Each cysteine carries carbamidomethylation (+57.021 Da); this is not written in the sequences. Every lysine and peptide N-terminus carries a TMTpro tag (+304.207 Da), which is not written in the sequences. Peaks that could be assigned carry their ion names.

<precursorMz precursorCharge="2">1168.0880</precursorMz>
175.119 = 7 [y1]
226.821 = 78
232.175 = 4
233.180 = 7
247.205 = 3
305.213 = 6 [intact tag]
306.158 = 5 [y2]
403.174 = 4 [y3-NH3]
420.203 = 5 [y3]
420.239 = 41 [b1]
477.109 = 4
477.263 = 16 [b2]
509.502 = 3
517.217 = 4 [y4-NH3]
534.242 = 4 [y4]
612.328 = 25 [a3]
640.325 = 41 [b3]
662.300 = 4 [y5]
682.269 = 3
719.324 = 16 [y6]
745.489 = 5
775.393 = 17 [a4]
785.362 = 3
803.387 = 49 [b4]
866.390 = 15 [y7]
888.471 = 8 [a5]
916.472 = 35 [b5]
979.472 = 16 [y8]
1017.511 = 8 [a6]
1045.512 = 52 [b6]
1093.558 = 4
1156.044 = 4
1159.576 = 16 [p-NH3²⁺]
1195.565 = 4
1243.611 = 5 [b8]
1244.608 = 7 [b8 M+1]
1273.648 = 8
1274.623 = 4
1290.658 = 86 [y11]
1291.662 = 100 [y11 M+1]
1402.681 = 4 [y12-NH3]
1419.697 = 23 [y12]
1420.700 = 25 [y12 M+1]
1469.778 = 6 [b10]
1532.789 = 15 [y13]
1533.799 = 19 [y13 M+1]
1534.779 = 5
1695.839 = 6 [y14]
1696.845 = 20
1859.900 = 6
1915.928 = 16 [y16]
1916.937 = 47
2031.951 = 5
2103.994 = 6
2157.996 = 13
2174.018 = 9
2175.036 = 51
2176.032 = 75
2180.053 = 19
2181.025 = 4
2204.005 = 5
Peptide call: DGYYLEPTILFGQNNMR
Estimated confidence: 99%
Modified residues: only the fixed ones
Elemental formula: C99[13C]7H160N24[15N]2O31S
Calculated mass: 2334.1639 Da
Precursor mass error: -1.1 ppm
Bonds covered: 15 of 16
Neutral mass: 2334.161 Da
Order taken from the database: P7-T8

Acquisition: The proteins were cleaved with trypsin. Instrument: Orbitrap Fusion Lumos.